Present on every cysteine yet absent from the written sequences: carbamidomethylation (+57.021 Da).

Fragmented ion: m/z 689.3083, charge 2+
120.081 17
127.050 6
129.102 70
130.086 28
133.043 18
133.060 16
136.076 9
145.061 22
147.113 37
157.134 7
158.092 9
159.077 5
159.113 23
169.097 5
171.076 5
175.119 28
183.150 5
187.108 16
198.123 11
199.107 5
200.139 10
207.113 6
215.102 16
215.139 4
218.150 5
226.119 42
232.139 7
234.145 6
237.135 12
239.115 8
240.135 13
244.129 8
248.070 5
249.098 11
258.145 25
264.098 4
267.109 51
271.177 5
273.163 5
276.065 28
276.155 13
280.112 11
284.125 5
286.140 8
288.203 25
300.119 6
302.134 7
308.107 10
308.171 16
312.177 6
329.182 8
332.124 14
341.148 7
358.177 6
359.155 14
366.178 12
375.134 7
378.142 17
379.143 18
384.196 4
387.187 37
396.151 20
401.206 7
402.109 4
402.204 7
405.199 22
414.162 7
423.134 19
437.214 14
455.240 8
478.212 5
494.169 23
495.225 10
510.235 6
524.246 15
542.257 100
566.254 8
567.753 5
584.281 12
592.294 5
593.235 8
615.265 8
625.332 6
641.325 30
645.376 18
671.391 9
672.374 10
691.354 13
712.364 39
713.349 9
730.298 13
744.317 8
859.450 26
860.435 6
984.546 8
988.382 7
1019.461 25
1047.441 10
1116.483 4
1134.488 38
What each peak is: 120.081 [immonium F] | 127.050 [b(2)-H2O] | 129.102 [y(1)-H2O] | 130.086 [y(1)-NH3] | 133.043 [immonium C(cam)] | 145.061 [b(2)] | 147.113 [y(1)] | 226.119 [b(3)-H2O] | 244.129 [b(3)] | 258.145 [y(2)-H2O] | 276.155 [y(2)] | 284.125 [int. SVD-H2O] | 302.134 [int. SVD] | 308.171 [int. AVH] | 341.148 [b(4)-H2O] | 359.155 [b(4)] | 366.178 [int. VHE] | 375.134 [int. VDC] | 378.142 [int. HEE-H2O] | 379.143 [int. CFA] | 387.187 [y(3)-H2O] | 396.151 [int. HEE] | 405.199 [y(3)] | 423.134 [int. DCF] | 437.214 [int. AVHE] | 455.240 [int. FAVH] | 478.212 [b(9)-H2O 2+] | 494.169 [int. DCFA] | 510.235 [y(8) 2+] | 524.246 [y(4)-H2O] | 542.257 [y(4)] | 567.753 [y(9) 2+] | 641.325 [y(5)] | 712.364 [y(6)] | 1019.461 [y(8)] | 1116.483 [y(9)-H2O] | 1134.488 [y(9)]
Proposed peptides:
1. GSVDCFAVHEEK: almost certain, 99%
Precursor error: -0.7 ppm | Matched intensity: 55% | Bond coverage: 9 of 11 | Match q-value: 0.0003 | Protein match: Peptidase S9 prolyl oligopeptidase catalytic domain-containing protein (TDE_0100, Q73RI8) | Residues: 348-359 | Precursor neutral mass: 1376.602 Da | Order taken from the database: G1-S2, C5-F6

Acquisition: Biological source: Treponema denticola ATCC 35405. Conditions of this sample: strain: ATCC 35405. The enzyme used for digestion was trypsin. Source instrument: Q Exactive.